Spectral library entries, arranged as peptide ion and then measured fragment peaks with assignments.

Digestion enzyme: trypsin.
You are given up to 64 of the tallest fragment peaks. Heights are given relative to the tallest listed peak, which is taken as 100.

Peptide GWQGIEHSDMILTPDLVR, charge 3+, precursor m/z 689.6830
143.118: 5
159.092: 21 W immonium
170.060: 3
175.108: 2
175.120: 20 y1
185.092: 6 int. PD-CO
185.165: 2
186.087: 2 int. QG
187.086: 17
187.144: 6 int. LT-CO
197.129: 4 int. LT-H2O
203.103: 6
212.103: 4
213.087: 8 int. PD
215.139: 10 int. LT
216.113: 34 a2
217.136: 4
244.108: 32 b2
249.100: 3 int. EH-H2O
267.109: 5 int. EH
300.180: 6 y5++
322.187: 5
326.173: 8 int. PDL
372.168: 6 b3
387.271: 40 y3
429.187: 3 b4
437.214: 5 int. GIEH
450.282: 6
485.268: 3 y4-NH3
502.300: 12 y4
582.322: 7 y5-NH3
599.352: 100 y5
635.280: 4
639.272: 4
656.376: 13
700.400: 56 y6
728.405: 6
750.313: 5
767.331: 3
770.315: 5
795.473: 9 y7-H2O
808.374: 5 b7
813.481: 62 y7
881.351: 5
883.387: 6
898.375: 5
903.477: 2 y16-H2O++
903.964: 4 y16-NH3++
926.561: 9 y8
994.430: 6
1010.433: 12 b9
1011.448: 9
1057.608: 7 y9
1106.591: 2
1113.469: 4
1124.481: 2
1125.478: 5
1141.471: 34 b10
1172.628: 7 y10
1173.651: 2
1209.559: 2
1254.557: 20 b11
1259.664: 11 y11
1367.677: 5
P(correct): 99%